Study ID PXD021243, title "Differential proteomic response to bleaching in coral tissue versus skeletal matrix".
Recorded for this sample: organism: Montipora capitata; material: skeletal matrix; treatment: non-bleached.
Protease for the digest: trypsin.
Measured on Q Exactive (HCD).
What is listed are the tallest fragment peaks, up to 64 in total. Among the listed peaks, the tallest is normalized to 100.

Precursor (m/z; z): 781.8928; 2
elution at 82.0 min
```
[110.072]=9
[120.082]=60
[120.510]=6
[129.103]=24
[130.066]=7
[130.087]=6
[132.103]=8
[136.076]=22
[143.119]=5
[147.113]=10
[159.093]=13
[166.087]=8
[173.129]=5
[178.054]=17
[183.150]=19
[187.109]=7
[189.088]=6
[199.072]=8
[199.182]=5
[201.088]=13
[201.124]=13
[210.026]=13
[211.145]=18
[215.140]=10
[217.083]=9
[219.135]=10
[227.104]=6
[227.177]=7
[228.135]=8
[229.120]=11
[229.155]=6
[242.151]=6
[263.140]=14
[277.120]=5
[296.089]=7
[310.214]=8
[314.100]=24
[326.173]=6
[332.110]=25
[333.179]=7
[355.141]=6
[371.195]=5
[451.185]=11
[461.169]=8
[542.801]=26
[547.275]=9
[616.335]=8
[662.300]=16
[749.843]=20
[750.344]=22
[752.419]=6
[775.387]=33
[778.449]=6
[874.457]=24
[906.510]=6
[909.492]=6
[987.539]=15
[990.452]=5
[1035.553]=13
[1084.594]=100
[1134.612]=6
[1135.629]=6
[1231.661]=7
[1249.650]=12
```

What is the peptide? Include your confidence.
* ESDFPLVLDVDGEK, 90%

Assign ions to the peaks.
120.082 [F immonium] | 129.103 [y1-H2O] | 130.087 [y1-NH3] | 147.113 [y1] | 183.150 [PL-CO internal] | 189.088 [a2] | 199.072 [b2-H2O] | 201.124 [LD-CO internal] | 211.145 [PL internal] | 217.083 [b2] | 229.120 [LD internal] | 310.214 [PLV internal] | 314.100 [b3-H2O] | 332.110 [b3] | 333.179 [y3] | 461.169 [b4-H2O] | 542.801 [y10(2+)] | 547.275 [y5] | 616.335 [y11(2+)] | 662.300 [y6] | 775.387 [y7] | 874.457 [y8] | 987.539 [y9] | 1084.594 [y10] | 1231.661 [y11]

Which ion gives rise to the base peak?
m/z 1084.594 is labelled y10, which refers to the last 10 residues (PLVLDVDGEK), charge 1+.

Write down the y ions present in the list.
y1, y3, y5, y6, y7, y8, y9, y10 and y11.

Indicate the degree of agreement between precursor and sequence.
The theoretical m/z is 781.8829, which gives an error of +12.7 ppm.

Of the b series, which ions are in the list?
b2 and b3.